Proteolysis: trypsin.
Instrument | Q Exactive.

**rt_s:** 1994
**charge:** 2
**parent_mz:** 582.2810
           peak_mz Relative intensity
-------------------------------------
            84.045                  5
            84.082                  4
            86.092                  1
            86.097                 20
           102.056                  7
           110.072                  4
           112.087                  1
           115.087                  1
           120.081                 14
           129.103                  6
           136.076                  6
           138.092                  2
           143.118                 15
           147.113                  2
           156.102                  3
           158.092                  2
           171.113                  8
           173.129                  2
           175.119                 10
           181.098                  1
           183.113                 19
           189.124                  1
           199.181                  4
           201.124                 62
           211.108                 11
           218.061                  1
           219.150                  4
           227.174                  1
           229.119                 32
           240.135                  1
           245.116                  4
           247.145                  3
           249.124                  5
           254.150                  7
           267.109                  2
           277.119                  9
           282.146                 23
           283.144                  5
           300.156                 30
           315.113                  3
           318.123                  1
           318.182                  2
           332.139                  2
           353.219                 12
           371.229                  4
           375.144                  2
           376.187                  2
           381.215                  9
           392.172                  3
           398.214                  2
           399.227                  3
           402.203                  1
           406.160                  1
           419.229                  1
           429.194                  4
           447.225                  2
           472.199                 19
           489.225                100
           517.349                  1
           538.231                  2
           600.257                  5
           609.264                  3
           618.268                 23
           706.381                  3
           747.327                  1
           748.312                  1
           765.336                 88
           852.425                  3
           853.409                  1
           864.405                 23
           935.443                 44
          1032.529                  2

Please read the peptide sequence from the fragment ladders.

The precursor sits at m/z 582.2810 with charge 2+, so the neutral mass is 1162.547 Da.

y ions, from the C-terminus, starting at water plus a proton (19.018):
y1 175.119: +156.101 = R
y3 392.172: +217.053 = possibly C(+57.02) + G
y4 489.225: +97.053 = P
y5 618.268: +129.043 = E
y6 765.336: +147.068 = F
y7 864.405: +99.069 = V
y8 935.443: +71.038 = A
Taking the last y ion from MH+ leaves 228.11 = possibly D + L/I, or E + V, or M + P

b ladder from the N-terminus, baseline proton = 1.007:
b2 229.119: +228.112 = possibly D + L/I, or E + V, or M + P
b3 300.156: +71.037 = A
b4 399.227: +99.071 = V

Together the steps give [gap 228.112]AVFEP[gap 217.053]R, with each open stretch written as its mass.

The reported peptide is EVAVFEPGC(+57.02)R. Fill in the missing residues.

EV weighs 228.111, for the gap of 228.112.
GC(+57.02) weighs 217.052, for the gap of 217.053.
The whole peptide comes to 1162.544 Da, against 1162.547 measured.

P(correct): 0.99
Peak assignments:
175.119	y1 +R
392.172	y3 +GC(+57.02)
489.225	y4 +P
618.268	y5 +E
765.336	y6 +F
864.405	y7 +V
935.443	y8 +A
229.119	b2 +EV
300.156	b3 +A
399.227	b4 +V
158.092	y1-NH3
318.123	y2-NH3
375.144	y3-NH3
472.199	y4-NH3
600.257	y5-H2O
747.327	y6-H2O
748.312	y6-NH3
211.108	b2-H2O
282.146	b3-H2O
381.215	b4-H2O
102.056	a1
201.124	a2
371.229	a4
143.118	int(VA-CO)
171.113	int(VA)
218.061	int(GC(+57.02))
219.150	int(VF-CO)
247.145	int(VF)
249.124	int(FE-CO)
277.119	int(FE)
315.113	int(PGC(+57.02))
318.182	int(AVF)
376.187	int(VFE)
447.225	int(AVFE)
84.045	imm E-H2O
112.087	imm R-NH3
120.081	imm F
Probably mixed in: HEAAEALGSLGEKDGVEDTLRK/4 at m/z 582.05, with y1 147.113, b2 267.109, y4 517.349, b5 538.231, b6 609.264, y9 1032.529